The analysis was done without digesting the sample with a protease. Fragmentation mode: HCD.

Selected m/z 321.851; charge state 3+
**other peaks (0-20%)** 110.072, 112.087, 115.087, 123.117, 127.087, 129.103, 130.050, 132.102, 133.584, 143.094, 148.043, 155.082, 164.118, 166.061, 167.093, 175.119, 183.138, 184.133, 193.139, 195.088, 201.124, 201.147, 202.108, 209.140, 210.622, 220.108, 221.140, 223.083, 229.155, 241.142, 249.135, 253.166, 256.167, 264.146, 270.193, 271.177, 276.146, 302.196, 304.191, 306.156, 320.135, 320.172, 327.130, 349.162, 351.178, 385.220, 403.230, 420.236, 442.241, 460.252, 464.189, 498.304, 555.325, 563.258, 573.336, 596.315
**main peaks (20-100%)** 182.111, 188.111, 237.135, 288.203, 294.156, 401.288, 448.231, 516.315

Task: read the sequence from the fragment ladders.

The precursor ion at m/z 321.851 carries charge 3+, so its neutral mass is 962.531 Da.

In the y series, reading runs from the C-terminus and begins at water plus a proton (19.018):
y1 132.102: +113.084 = L/I
y2 288.203: +156.101 = R
y3 401.288: +113.085 = L/I
y4 516.315: +115.027 = D
y5 573.336: +57.021 = G
Beyond the last y ion, up to the whole peptide (MH+): 390.20 = an unread stretch

b ions, from the N-terminus, starting at a proton (1.007):
b2 237.135: +236.128 = a gap, perhaps H + V
b3 294.156: +57.021 = G
b5 448.231: +154.075 = a gap, perhaps G + P
b6 563.258: +115.027 = D
Subtracting water and the last b ion from MH+: 382.27 = an unread stretch

b 294.156 plus y 573.336 differs from the neutral mass plus two protons by 97.05 = P

These steps get as far as [gap 236.128]GPGDLRL, leaving the gaps open. L is written for L/I.

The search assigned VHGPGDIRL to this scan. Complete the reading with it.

The gap of 236.128 is VH, calculated 236.127.
Whole peptide: calculated 962.530 Da, measured 962.531.

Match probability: 0.99
Annotated peaks:
110.07  imm H
112.09  imm R-NH3
127.09  int(GP-CO)
132.10  y1+
155.08  int(GP)
167.09  int(HG-CO)
195.09  int(HG)
201.15  y3++
209.14  a2+
237.14  b2+
270.19  y2-H2O+
271.18  y2-NH3+
276.15  b3-H2O+
288.20  y2+
294.16  b3+
327.13  int(GPGD)
349.16  int(HGPG)
385.22  int(DIR)
401.29  y3+
420.24  a5+
442.24  int(GDIR)
448.23  b5+
498.30  y4-H2O+
516.32  y4+
555.33  y5-H2O+
563.26  b6+
573.34  y5+